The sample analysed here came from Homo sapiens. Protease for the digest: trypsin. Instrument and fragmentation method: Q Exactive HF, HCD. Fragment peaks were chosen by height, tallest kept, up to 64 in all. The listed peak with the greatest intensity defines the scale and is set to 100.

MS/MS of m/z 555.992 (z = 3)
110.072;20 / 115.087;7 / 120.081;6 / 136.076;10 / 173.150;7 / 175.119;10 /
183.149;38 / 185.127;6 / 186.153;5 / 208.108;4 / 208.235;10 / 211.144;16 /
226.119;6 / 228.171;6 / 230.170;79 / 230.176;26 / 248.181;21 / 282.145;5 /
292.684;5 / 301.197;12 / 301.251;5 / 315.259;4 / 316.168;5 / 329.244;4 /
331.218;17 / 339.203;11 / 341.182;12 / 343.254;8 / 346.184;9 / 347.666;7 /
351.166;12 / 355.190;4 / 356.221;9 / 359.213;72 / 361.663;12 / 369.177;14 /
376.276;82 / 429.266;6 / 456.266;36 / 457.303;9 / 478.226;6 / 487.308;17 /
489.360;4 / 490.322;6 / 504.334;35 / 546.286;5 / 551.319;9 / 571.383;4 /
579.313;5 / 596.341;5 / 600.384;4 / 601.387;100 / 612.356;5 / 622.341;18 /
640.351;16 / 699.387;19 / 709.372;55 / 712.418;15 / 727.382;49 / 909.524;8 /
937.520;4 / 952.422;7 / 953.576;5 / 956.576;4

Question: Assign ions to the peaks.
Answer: 376.276 is y1, 504.334 is y2, 601.387 is y3, 301.197 is y3++, 359.213 is b1, 456.266 is b2, 640.351 is b4, 727.382 is b5, 937.520 is b7, 487.308 is y2-NH3, 292.684 is y3-NH3++, 712.418 is y4-NH3, 622.341 is b4-H2O, 709.372 is b5-H2O, 331.218 is a1, 612.356 is a4, 699.387 is a5, 909.524 is a7, 183.149 is internal-PL-CO, 211.144 is internal-PL, 226.119 is internal-QP, 282.145 is internal-PPS, 339.203 is internal-PLQ, 369.177 is internal-PPSS, 579.313 is internal-PPSSPL, 230.170 is intact tag

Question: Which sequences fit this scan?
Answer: (tmt)-EPPSSPLQPQK(tmt)
ID confidence: confident, 99%

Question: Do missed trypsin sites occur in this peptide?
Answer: The peptide contains none.

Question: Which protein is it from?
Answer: La-related protein 4B (LARP4B, Q92615), residues 660 to 670.